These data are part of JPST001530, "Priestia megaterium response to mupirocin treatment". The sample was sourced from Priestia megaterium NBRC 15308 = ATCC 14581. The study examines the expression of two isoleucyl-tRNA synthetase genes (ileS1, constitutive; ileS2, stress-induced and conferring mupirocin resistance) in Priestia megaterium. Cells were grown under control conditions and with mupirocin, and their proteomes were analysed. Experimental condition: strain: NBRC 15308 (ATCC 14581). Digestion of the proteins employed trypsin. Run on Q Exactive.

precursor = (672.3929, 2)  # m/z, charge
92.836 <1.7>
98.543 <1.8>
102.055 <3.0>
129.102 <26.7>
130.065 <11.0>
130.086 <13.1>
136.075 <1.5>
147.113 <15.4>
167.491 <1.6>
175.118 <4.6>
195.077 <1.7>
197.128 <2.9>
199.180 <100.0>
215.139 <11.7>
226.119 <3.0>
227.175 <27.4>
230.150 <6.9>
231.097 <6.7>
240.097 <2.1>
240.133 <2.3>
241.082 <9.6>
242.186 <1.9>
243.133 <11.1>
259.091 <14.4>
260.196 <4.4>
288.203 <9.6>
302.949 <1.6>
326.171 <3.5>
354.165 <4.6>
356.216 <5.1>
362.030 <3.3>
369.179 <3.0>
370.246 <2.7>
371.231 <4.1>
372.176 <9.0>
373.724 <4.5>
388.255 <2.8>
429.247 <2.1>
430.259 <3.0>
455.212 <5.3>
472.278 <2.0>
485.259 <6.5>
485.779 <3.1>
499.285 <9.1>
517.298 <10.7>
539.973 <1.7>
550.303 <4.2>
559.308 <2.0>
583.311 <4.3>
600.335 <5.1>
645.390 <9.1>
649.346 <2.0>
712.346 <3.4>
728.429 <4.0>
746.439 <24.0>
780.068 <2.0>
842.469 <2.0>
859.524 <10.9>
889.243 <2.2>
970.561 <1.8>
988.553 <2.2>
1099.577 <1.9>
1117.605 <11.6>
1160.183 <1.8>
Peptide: LIEEITKEQLK
Chance of being right: 0.99
Alternatives: none
Modified residues: none
Molecular formula: C60H106N14O20
Calculated monoisotopic mass: 1342.7708 Da
Precursor error: +0.3 ppm
Cleavages seen: 9 of 10
Protein match: Large ribosomal subunit protein bL19 (rplS, A0A0B6AZ71)
Organism: Priestia megaterium
Neutral mass: 1342.771 Da
Residues whose order the peaks leave open: none
Fragment assignments: 102.055 = imm E; 129.102 = y1-H2O; 130.086 = y1-NH3; 147.113 = y1; 197.128 = int IT-H2O; 199.180 = a2; 215.139 = int IT; 227.175 = b2; 230.150 = int TK; 231.097 = int EE-CO; 241.082 = int EE-H2O; 242.186 = y2-H2O; 243.133 = int IE; 259.091 = int EE; 260.196 = y2; 354.165 = int IEE-H2O; 356.216 = b3; 370.246 = y3-H2O; 371.231 = y3-NH3; 372.176 = int IEE; 373.724 = y6(2+); 388.255 = y3; 430.259 = y7(2+); 472.278 = int EITK; 485.259 = b4; 485.779 = y8-H2O(2+); 499.285 = y4-H2O; 517.298 = y4; 550.303 = y9-H2O(2+); 559.308 = y9(2+); 645.390 = y5; 728.429 = y6-H2O; 746.439 = y6; 859.524 = y7; 970.561 = y8-H2O; 1117.605 = y9